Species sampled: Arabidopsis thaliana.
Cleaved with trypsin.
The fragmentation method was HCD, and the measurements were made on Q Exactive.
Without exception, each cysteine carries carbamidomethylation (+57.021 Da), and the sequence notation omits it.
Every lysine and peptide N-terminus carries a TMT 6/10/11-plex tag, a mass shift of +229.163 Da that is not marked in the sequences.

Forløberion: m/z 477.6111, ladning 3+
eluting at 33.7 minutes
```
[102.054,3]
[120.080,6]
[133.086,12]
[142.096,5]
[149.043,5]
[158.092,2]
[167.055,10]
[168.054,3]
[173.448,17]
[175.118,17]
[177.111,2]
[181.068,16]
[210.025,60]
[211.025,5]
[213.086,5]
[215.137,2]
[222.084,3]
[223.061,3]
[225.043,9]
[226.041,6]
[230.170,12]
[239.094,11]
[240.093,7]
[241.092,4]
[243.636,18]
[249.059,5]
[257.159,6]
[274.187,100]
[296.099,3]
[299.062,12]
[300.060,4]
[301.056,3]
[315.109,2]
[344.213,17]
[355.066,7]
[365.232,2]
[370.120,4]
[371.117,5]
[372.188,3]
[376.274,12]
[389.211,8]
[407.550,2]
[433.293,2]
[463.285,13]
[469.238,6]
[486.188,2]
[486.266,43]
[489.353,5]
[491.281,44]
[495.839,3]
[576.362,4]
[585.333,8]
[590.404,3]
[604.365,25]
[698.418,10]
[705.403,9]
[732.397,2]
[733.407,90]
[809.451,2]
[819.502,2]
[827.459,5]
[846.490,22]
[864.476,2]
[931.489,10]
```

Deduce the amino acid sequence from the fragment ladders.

Converting the precursor at m/z 477.6111 (3+) to neutral mass gives 1429.811 Da.

Take water plus a proton (19.018) as the start and read the y series from the C-terminus:
y1 175.118: +156.100 = R
y2 274.187: +99.069 = V
y3 389.211: +115.024 = D
y4 486.266: +97.055 = P
y5 585.333: +99.067 = V
y6 698.418: +113.085 = L/I
y7 827.459: +129.041 = E
Last y -> MH+ (whole peptide): 603.36 = a stretch that the mass alone does not identify

Beginning at a proton (1.007), read the b ions from the N-terminus:
b1 344.213: +343.206 = N with the terminal +229.16
b2 491.281: +147.068 = F
b3 604.365: +113.084 = L/I
b4 733.407: +129.042 = E
b5 846.490: +113.083 = L/I

So the match is NFLELVPDVR, and its mass works out to 1429.813 Da. These steps cannot tell L from I.

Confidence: near certain, 99%
Identified fragments:
m/z 175.12: y1
m/z 274.19: y2
m/z 389.21: y3
m/z 486.27: y4
m/z 243.64: y4 2+
m/z 585.33: y5
m/z 698.42: y6
m/z 827.46: y7
m/z 344.21: b1
m/z 491.28: b2
m/z 604.37: b3
m/z 733.41: b4
m/z 846.49: b5
m/z 158.09: y1-NH3
m/z 257.16: y2-NH3
m/z 372.19: y3-NH3
m/z 469.24: y4-NH3
m/z 809.45: y7-H2O
m/z 463.29: a2
m/z 213.09: internal-PD
m/z 102.05: Imm-E
m/z 120.08: Imm-F
m/z 230.17: cleaved tag